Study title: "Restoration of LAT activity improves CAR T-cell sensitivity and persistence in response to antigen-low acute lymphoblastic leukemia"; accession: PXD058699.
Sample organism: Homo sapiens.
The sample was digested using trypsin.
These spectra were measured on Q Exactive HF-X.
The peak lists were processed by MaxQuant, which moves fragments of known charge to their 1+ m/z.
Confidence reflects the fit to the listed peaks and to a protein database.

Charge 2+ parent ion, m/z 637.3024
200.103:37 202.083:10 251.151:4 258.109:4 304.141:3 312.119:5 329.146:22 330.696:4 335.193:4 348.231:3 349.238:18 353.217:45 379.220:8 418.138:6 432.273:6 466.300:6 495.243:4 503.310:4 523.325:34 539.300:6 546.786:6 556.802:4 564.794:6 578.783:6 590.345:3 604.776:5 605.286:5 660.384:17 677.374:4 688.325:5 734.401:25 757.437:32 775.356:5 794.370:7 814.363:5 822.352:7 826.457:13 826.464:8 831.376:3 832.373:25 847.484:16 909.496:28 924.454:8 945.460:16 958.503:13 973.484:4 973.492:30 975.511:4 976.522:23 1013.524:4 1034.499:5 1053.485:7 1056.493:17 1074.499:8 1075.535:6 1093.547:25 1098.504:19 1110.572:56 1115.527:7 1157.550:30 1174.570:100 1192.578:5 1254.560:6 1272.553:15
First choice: AQELGSSAT(+79.97)PTK(+4.03)
How sure: probable
Not ruled out: -
Modifications: phosphorylation on T9 and a SILAC label on K12; Molecular formula: C49H81[2H]4N14O23P; Calculated mass: 1272.5901 Da; Source protein: Unconventional myosin-XVIIIb (MYO18B, Q8IUG5); Position in protein: 128-139; Order taken from the database: A1-Q2, S7-T9, P10-K12
Identified fragments: y3+ (349.238), y6+ (688.325), y7+ (775.356), y8+ (832.373), y9+ (945.460), y10+ (1074.499), b2+ (200.103), b3+ (329.146), y4-H3PO4+ (432.273), y5-H3PO4+ (503.310), y6-H3PO4+ (590.345), y7-H3PO4+ (677.374), y8-H3PO4+ (734.401), y8-H2O+ (814.363), y9-H3PO4+ (847.484), y10-H3PO4+ (976.522), y10-H2O+ (1056.493), b3-NH3+ (312.119), b10-H3PO4+ (924.454)